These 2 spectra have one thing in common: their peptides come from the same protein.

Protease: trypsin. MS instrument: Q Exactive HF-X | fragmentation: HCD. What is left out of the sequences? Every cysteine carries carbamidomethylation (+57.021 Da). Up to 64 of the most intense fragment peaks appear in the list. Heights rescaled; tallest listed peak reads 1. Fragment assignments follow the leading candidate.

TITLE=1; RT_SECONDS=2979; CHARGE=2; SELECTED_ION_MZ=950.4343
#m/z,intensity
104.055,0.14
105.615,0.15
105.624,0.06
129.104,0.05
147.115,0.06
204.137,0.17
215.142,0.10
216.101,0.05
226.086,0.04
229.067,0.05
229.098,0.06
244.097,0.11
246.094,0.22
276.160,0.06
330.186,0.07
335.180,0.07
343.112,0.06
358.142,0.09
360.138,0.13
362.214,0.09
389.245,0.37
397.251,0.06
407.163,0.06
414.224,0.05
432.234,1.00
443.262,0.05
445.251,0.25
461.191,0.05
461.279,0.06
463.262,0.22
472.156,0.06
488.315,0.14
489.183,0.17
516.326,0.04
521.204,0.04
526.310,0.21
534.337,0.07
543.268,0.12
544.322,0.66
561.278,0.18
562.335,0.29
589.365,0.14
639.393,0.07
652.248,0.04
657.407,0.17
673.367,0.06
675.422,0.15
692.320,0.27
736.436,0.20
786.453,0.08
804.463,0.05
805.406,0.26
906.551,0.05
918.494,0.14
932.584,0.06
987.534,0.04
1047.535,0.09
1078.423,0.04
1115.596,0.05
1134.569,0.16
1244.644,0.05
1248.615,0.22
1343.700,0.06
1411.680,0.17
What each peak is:
| m/z | ion |
|---|---|
| 147.115 | y1 |
| 204.137 | y2 |
| 335.180 | y3 |
| 432.234 | y4 |
| 561.278 | y5 |
| 692.320 | y6 |
| 805.406 | y7 |
| 918.494 | y8 |
| 1047.535 | y9 |
| 1134.569 | y10 |
| 1248.615 | y11 |
| 1411.680 | y12 |
| 246.094 | b2 |
| 360.138 | b3 |
| 489.183 | b4 |
| 652.248 | b5 |
| 129.104 | y1-H2O |
| 414.224 | y4-H2O |
| 543.268 | y5-H2O |
| 229.067 | b2-NH3 |
| 343.112 | b3-NH3 |
| 472.156 | b4-NH3 |
| 1078.423 | b9-NH3 |
| 461.191 | a4 |
| 216.101 | int NE-CO |
| 226.086 | int NE-H2O |
| 229.098 | int NN |
| 244.097 | int NE |
| 358.142 | int NNE |
| 407.163 | int NEY |
| 521.204 | int NNEY |
| 104.055 | imm M |
Peptide call: MNNEYNSEIIMEPMGK
Probability correct: 99%
Other candidates: none

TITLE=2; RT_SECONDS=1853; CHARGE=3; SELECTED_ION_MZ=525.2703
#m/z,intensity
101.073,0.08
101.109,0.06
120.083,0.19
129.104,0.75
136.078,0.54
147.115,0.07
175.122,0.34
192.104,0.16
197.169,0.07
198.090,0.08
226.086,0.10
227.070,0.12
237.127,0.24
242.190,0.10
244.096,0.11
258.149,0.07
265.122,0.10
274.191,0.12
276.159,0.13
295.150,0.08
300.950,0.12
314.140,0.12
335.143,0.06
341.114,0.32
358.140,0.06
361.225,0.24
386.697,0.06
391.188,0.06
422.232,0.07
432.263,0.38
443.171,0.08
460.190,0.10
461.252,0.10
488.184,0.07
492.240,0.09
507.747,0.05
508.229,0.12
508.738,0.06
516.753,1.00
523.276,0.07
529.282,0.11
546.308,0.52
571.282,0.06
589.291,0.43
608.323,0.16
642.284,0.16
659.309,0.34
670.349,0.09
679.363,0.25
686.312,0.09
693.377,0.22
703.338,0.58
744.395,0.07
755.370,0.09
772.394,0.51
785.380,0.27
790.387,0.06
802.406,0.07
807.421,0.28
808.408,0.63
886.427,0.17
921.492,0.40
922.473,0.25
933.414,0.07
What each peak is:
| m/z | ion |
|---|---|
| 147.115 | y1 |
| 276.159 | y2 |
| 391.188 | y3 |
| 492.240 | y4 |
| 589.291 | y5 |
| 295.150 | y5²⁺ |
| 703.338 | y6 |
| 802.406 | y7 |
| 659.309 | b6 |
| 772.394 | b7 |
| 386.697 | b7²⁺ |
| 129.104 | y1-H2O |
| 258.149 | y2-H2O |
| 571.282 | y5-H2O |
| 686.312 | y6-NH3 |
| 785.380 | y7-NH3 |
| 642.284 | b6-NH3 |
| 755.370 | b7-NH3 |
| 101.109 | a1 |
| 744.395 | a7 |
| 314.140 | int PTD |
Peptide call: KTEEGNLVNPTDEK
Probability correct: 99%
Other candidates: none
Another precursor seems to contribute: QDNFNASVR, 2+, precursor 525.76. Ions: y1 175.122, b2 244.096, y2 274.191, b3 358.140, y3 361.225, y4 432.263, y5 546.308, y6 693.377, y7 807.421

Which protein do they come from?
Peptide chain release factor 3 (prfC, A0A1D2K1X5, Brochothrix thermosphacta).

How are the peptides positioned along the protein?
KTEEGNLVNPTDEK (281-294), MNNEYNSEIIMEPMGK (453-468).

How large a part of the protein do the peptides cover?
In residues: 30 of 524, or 6%.